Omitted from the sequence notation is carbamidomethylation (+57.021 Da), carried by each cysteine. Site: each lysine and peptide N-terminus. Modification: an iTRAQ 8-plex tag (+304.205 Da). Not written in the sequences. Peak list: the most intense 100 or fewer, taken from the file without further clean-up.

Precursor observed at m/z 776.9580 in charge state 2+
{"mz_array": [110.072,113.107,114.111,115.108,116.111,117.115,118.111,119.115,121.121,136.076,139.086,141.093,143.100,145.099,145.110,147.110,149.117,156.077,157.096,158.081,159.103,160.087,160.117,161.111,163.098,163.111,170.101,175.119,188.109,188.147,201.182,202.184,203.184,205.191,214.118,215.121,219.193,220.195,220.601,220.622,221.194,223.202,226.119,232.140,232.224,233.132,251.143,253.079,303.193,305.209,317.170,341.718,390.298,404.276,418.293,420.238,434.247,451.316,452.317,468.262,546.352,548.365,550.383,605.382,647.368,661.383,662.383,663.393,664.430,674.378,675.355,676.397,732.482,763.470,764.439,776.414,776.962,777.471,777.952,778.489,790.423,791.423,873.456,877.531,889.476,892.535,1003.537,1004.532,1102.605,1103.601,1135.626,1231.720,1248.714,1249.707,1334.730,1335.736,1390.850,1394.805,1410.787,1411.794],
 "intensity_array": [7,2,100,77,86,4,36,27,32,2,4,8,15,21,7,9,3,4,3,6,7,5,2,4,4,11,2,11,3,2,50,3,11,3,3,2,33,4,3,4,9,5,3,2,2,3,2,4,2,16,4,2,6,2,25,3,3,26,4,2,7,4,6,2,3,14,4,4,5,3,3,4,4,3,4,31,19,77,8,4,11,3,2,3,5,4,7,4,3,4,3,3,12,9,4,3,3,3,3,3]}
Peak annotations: 113.11 (tag reporter) | 114.11 (tag reporter) | 115.11 (tag reporter) | 116.11 (tag reporter) | 117.12 (tag reporter) | 118.11 (tag reporter) | 119.12 (tag reporter) | 121.12 (tag reporter) | 305.21 (tag ion) | 390.30 (a(1)) | 418.29 (b(1)) | 451.32 (y(1)) | 452.32 (y(1) 13C) | 546.35 (b(2)) | 550.38 (y(2)) | 661.38 (b(3)) | 662.38 (b(3) 13C) | 664.43 (y(3)) | 776.96 (prec++) | 790.42 (b(4)) | 791.42 (b(4) 13C) | 889.48 (b(5)) | 892.54 (y(5)) | 1003.54 (b(6)) | 1004.53 (b(6) 13C) | 1102.61 (b(7)) | 1135.63 (y(7))
Interpretation: IQDEVNVK (prob. 99%)
Modifications: only the fixed ones
Monoisotopic mass: 1551.9082 Da
Explained intensity: 51%
Backbone bonds with an ion: 7 of 7
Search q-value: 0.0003
Protein: Moesin/ezrin/radixin homolog 1 (C7M84_007868, A0A3R7ST02)
Taxon: Penaeus vannamei
Observed mass: 1551.901 Da

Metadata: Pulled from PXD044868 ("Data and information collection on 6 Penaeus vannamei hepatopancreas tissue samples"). Organism(s): Penaeus vannamei. Sample details: material: hepatopancreas; treatment: white spot syndrome virus infection; time: 12 h post infection. The digestion used trypsin. Tandem mass spectra were obtained on Q Exactive HF.